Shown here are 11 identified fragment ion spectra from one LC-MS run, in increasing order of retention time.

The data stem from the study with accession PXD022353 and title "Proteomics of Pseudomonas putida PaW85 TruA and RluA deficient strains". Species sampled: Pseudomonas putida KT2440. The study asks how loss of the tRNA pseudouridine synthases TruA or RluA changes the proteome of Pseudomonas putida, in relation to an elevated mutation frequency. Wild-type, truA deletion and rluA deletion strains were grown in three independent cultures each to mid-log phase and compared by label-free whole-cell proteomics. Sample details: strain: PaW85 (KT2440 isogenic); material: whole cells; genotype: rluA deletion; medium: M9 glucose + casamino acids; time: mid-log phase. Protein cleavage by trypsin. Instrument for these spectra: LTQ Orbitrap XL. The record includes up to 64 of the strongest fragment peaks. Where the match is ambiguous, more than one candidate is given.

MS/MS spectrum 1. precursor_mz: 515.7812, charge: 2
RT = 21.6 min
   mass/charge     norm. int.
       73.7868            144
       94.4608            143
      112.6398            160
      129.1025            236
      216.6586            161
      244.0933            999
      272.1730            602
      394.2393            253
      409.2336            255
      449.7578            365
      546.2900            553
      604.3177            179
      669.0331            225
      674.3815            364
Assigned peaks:
  272.1730 y2 +PR
  409.2336 y3 +H
  546.2900 y4 +H
  674.3815 y5 +K
  394.2393 y6(2+) +I
  244.0933 b2 +DQ
  449.7578 y7-NH3(2+)
  604.3177 b5-H2O
Best match: DQIKHHPR (0.99)
PTMs: none
Calculated monoisotopic mass: 1029.5468 Da
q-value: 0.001
Protein's organism: Pseudomonas putida

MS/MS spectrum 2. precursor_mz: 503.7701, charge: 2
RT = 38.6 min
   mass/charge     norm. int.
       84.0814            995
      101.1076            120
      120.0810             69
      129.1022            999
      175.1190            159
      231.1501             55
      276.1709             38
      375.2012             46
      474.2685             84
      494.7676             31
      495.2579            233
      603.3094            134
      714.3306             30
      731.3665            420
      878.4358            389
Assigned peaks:
  175.1190 y1 +R
  375.2012 y3 +AE
  474.2685 y4 +V
  603.3094 y5 +E
  731.3665 y6 +Q
  878.4358 y7 +F
  276.1709 b2 +KF
  101.1076 a1
  494.7676 prec-H2O(2+)
  495.2579 prec-NH3(2+)
  84.0814 immonium K-NH3
  120.0810 immonium F
Best match: KFQEVAER (0.99)
PTMs: none
Calculated monoisotopic mass: 1005.5243 Da
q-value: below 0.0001
Protein's organism: Pseudomonas putida

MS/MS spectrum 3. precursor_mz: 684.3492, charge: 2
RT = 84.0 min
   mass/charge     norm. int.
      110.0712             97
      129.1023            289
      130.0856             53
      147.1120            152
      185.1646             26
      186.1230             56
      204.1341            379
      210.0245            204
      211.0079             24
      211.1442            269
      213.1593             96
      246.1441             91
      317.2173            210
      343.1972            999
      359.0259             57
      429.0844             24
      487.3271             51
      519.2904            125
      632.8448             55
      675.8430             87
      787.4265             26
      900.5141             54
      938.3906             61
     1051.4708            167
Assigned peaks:
  147.1120 y1 +K
  204.1341 y2 +G
  317.2173 y3 +I
  487.3271 y5 +GI
  787.4265 y8 +NAD
  900.5141 y9 +L
  519.2904 y10(2+) +H
  938.3906 b9
  1051.4708 b10 +I
  129.1023 y1-H2O
  130.0856 y1-NH3
  186.1230 y2-H2O
  675.8430 prec-NH3(2+)
  110.0712 immonium H
Best match: NTDHLNADGIIGK (0.99)
PTMs: none
Calculated monoisotopic mass: 1366.6841 Da
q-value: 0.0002
Protein's organism: Pseudomonas putida

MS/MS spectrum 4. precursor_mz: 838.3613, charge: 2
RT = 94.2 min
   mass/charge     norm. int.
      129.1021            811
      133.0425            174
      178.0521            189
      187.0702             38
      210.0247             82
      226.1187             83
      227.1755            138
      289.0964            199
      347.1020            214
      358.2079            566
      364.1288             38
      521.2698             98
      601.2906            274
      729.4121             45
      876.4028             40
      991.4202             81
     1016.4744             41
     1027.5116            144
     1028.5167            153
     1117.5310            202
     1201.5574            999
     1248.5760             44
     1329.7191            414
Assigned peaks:
  876.4028 y8
  991.4202 y9 +D
  1201.5574 y11 +PL
  601.2906 y11(2+)
  187.0702 b2 +DA
  347.1020 b3 +C[Carbamidomethyl]
  133.0425 immonium C(cam)
Best match: DAC[Carbamidomethyl]QPLDNAAMDQAR (0.90)
PTMs: carbamidomethylation on C3
Calculated monoisotopic mass: 1674.7090 Da
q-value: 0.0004
Protein's organism: Pseudomonas putida

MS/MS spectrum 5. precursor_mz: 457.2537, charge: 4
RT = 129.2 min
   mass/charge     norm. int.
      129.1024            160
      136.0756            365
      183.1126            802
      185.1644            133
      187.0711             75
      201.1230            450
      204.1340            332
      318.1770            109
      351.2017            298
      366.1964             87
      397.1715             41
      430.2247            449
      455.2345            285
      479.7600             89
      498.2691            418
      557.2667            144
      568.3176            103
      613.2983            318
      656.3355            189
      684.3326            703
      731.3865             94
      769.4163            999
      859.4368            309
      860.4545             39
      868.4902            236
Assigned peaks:
  318.1770 y3 +GNK
  455.2345 y4 +H
  568.3176 y5 +L
  731.3865 y6 +Y
  366.1964 y6(2+)
  859.4368 y8 +GA
  430.2247 y8(2+)
  479.7600 y9(2+) +V
  769.4163 b7
  868.4902 b8 +V
  129.1024 y1-H2O
  185.1644 a2
  187.0711 int. EG
  136.0756 immonium Y
Best match: LVRVEGDVVGAYLHGNK (0.90)
PTMs: none
Calculated monoisotopic mass: 1824.9846 Da
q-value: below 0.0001
Protein's organism: Pseudomonas putida
Likely also present: EVADFFGK, 2+, precursor 456.73. Ions: y2 204.1340, y3 351.2017, y4 498.2691, y5 613.2983, y6 684.3326

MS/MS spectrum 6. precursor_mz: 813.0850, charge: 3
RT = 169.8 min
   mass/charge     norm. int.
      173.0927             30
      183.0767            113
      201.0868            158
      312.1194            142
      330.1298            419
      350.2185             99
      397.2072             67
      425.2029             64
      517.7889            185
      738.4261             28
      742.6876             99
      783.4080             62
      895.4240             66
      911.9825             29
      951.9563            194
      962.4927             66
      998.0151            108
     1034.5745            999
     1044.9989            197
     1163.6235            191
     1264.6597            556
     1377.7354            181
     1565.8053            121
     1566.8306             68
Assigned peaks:
  738.4261 y6
  1034.5745 y9 +PAQ
  517.7889 y9(2+)
  1163.6235 y10 +E
  1264.6597 y11 +T
  1377.7354 y12 +I
  1565.8053 y14 +GM
  783.4080 y14(2+)
  911.9825 y17(2+) +GTV
  962.4927 y18(2+) +T
  998.0151 y19(2+) +A
  201.0868 b2 +EA
  330.1298 b3 +E
  183.0767 b2-H2O
  312.1194 b3-H2O
  425.2029 b4-H2O
  173.0927 a2
Best match: EAEIATGTVGMITEPAQAEHILR (0.99)
PTMs: none
Calculated monoisotopic mass: 2436.2319 Da
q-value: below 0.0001
Protein's organism: Pseudomonas putida

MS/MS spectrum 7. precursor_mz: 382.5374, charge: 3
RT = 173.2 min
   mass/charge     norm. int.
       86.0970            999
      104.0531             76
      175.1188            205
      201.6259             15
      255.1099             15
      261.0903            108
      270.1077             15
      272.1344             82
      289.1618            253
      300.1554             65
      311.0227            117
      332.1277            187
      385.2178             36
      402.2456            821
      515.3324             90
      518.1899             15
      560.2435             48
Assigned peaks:
  175.1188 y1 +R
  289.1618 y2 +N
  402.2456 y3 +L
  201.6259 y3(2+)
  515.3324 y4 +L
  261.0903 b2 +ME
  332.1277 b3 +A
  560.2435 b5 +LD
  272.1344 y2-NH3
  385.2178 y3-NH3
  300.1554 int. ALD
  86.0970 immonium L/I
  104.0531 immonium M
Best match: MEALDALLNR (0.99)
PTMs: none
Calculated monoisotopic mass: 1144.5910 Da
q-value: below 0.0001
Protein's organism: Pseudomonas putida

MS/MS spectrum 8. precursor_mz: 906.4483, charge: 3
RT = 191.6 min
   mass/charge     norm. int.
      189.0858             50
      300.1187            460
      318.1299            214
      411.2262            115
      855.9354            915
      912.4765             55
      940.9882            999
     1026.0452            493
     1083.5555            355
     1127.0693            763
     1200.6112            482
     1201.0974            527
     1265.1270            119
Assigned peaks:
  411.2262 y3 +YTK
  855.9354 y14(2+)
  912.4765 y15(2+) +L
  940.9882 y16(2+) +G
  1026.0452 y18(2+) +GL
  1083.5555 y19(2+) +D
  1127.0693 y20(2+) +S
  1200.6112 y21(2+) +F
  1265.1270 y22(2+) +E
  189.0858 b2 +ST
  318.1299 b3 +E
  300.1187 b3-H2O
Best match: STEFSDGLGLPRPQITYELSDYTK (0.90)
PTMs: none
Calculated monoisotopic mass: 2716.3232 Da
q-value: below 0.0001
Protein's organism: Pseudomonas putida

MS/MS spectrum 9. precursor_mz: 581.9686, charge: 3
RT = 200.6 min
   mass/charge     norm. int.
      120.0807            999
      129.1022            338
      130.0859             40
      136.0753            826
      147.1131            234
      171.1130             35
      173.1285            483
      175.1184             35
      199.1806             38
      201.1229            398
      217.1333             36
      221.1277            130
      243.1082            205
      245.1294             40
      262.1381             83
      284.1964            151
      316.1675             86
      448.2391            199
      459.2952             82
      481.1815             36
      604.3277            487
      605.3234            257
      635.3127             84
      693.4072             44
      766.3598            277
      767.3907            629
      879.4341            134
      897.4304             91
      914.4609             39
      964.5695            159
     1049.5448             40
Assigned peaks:
  147.1131 y1 +K
  262.1381 y2 +D
  448.2391 y4 +SV
  604.3277 y6 +GV
  767.3907 y7 +Y
  914.4609 y8 +F
  201.1229 b2 +IS
  129.1022 y1-H2O
  130.0859 y1-NH3
  897.4304 y8-NH3
  173.1285 a2
  217.1333 int. PF-CO
  245.1294 int. PF
  316.1675 int. PFA
  120.0807 immonium F
  136.0753 immonium Y
Best match: ISPFALNSFYGVSVDK (0.90)
PTMs: none
Calculated monoisotopic mass: 1742.8879 Da
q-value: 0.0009
Protein's organism: Pseudomonas putida

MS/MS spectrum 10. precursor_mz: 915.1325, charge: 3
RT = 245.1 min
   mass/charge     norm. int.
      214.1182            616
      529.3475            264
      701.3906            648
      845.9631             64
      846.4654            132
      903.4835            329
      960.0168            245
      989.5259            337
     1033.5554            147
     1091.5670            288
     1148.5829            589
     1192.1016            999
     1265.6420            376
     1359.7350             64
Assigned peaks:
  989.5259 y8
  1359.7350 y11 +ELK
  845.9631 y14(2+) +AFI
  903.4835 y15(2+) +D
  960.0168 y16(2+) +I
  1033.5554 y17(2+) +F
  1148.5829 y19(2+) +DD
  1192.1016 y20(2+) +S
  1265.6420 y21(2+) +F
  214.1182 b3 +GGV
Best match: GGVFSDDFIDAFIELKSEEEIKVR (0.90)
PTMs: none
Calculated monoisotopic mass: 2742.3752 Da
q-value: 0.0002
Protein's organism: Pseudomonas putida

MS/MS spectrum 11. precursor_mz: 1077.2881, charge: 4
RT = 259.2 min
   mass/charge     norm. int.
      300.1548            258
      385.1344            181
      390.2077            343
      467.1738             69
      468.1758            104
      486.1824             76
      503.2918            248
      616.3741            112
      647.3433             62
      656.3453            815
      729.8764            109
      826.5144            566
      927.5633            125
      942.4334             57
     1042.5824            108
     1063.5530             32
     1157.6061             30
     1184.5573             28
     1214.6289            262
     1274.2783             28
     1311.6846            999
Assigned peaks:
  390.2077 y4
  503.2918 y5 +I
  616.3741 y6 +I
  826.5144 y8 +PI
  927.5633 y9 +T
  1042.5824 y10 +D
  1157.6061 y11 +D
  1214.6289 y12 +G
  1311.6846 y13 +P
  656.3453 y13(2+)
  729.8764 y14(2+) +F
  300.1548 b3 +ADL
  942.4334 b9
  1184.5573 b11 +LE
  647.3433 y13-H2O(2+)
  385.1344 int. PGDD
  467.1738 int. STYD
  486.1824 int. PGDDT
Best match: ADLVDDAELLELVEMEVRDLLSTYDFPGDDTPIIIGSAR (0.90)
PTMs: none
Calculated monoisotopic mass: 4305.1250 Da
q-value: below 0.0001